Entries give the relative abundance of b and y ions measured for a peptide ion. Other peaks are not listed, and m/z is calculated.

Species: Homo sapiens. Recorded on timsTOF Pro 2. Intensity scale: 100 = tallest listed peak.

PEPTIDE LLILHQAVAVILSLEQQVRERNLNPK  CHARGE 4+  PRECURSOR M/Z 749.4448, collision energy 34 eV
371.222 71 y6(2+)
453.344 48 b4
529.840 45 b10(2+)
590.402 43 b5
627.357 100 y10(2+)
718.461 31 b6
789.498 39 b7
812.450 14 y13(2+)
855.966 63 y14(2+)
871.532 28 b16(2+)
888.567 56 b8
912.508 22 y15(2+)
959.604 18 b9
969.050 47 y16(2+)
1058.672 31 b10
1103.637 45 y19(2+)
1171.756 67 b11
1203.185 44 y21(2+)

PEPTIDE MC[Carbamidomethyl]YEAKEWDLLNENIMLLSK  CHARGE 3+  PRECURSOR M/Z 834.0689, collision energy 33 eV
234.145 60 y2
292.078 100 b2
460.313 43 y4
587.829 87 y10(2+)
655.221 52 b5
663.778 85 b10(2+)
777.342 95 b12(2+)
783.316 66 b6
818.480 77 y7
898.885 16 b14(2+)
1061.566 42 y9
1098.438 68 b8
1105.064 86 y18(2+)
1134.031 70 b18(2+)
1174.650 50 y10
1326.549 68 b10

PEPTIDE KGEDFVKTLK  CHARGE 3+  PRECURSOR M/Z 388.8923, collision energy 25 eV
260.197 61 y2
315.166 53 b3
361.245 66 y3
368.242 71 y6(2+)
402.716 26 b7(2+)
430.193 69 b4
453.240 34 b8(2+)
489.340 72 y4
518.787 61 y9(2+)
588.408 61 y5
676.330 63 b6
735.476 100 y6
850.503 70 y7
905.473 21 b8

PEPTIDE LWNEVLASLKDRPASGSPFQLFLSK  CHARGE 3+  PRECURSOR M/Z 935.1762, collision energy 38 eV
300.171 53 b2
494.297 64 y4
543.256 89 b4
755.409 31 b6
825.436 100 y15(2+)
826.446 62 b7
869.468 26 b16(2+)
979.561 89 y8
1025.060 74 y19(2+)
1066.593 75 y9
1081.602 98 y20(2+)
1099.074 91 b20(2+)
1155.616 45 b21(2+)
1252.679 85 y23(2+)
1285.692 55 b23(2+)